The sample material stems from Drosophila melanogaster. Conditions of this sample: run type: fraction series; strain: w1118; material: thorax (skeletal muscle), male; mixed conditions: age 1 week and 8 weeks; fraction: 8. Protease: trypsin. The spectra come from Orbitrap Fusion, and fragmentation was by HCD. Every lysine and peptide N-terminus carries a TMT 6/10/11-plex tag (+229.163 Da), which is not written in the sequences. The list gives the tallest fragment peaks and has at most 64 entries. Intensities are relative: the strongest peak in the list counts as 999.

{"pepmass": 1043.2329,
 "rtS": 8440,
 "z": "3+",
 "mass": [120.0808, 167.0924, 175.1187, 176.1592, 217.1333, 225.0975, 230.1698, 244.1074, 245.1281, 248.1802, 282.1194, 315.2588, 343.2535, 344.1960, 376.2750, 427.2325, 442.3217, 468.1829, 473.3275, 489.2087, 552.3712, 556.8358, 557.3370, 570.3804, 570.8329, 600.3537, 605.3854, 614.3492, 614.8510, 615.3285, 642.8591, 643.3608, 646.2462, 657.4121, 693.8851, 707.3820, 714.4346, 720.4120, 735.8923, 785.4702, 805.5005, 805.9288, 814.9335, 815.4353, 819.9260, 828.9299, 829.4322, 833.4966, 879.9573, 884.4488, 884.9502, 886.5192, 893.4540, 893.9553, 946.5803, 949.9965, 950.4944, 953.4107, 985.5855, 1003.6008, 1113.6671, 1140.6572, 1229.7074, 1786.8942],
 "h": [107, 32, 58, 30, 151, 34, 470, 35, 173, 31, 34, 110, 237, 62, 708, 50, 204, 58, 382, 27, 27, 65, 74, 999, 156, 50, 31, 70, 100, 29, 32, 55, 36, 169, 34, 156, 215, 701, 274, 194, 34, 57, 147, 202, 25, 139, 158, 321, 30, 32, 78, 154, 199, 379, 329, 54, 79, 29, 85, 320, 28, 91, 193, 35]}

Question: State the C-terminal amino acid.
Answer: Lysine (K)

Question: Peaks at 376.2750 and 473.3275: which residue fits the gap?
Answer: The gap equals 97.0525 and corresponds to proline (P), which has a residue mass of 97.0528.

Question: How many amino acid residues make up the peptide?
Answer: Residues: 25.

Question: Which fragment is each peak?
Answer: y1 (376.28), y2 (473.33), y3 (570.38), y4 (657.41), y5 (714.43), y6 (785.47), y7 (886.52), y8 (985.59), y10 (1229.71), b1 (343.25), b2 (442.32), b3 (605.39), b4 (720.41), b5 (833.50), b6 (946.58), b7 (1003.60), b8 (1140.66), b8++ (570.83), b9++ (614.35), b10++ (642.86), b11++ (707.38), b12++ (735.89), b13++ (828.93), b14++ (893.45), b15++ (950.00), y3-H2O (552.37), b13-H2O++ (819.93), b14-H2O++ (884.45), a1 (315.26), a5 (805.50), internal PF-CO (217.13), internal HS (225.10), internal GW (244.11), internal PF (245.13), internal GHS (282.12), internal PFV (344.20), imm. F (120.08), intact tag (230.17), b9++ 13C (614.85), b13++ 13C (829.43), b14++ 13C (893.96), b15++ 13C (950.49)

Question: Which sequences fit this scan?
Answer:
1) IVYDIIGHSGEGWEIPFVTAGSPPK | 0.99

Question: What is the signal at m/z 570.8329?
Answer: At m/z 570.8329 the ion is b8++, which denotes the first 8 residues (IVYDIIGH), charge 2+.

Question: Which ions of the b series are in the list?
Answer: b1, b2, b3, b4, b5, b6, b7, b8, b9, b10, b11, b12, b13, b14 and b15.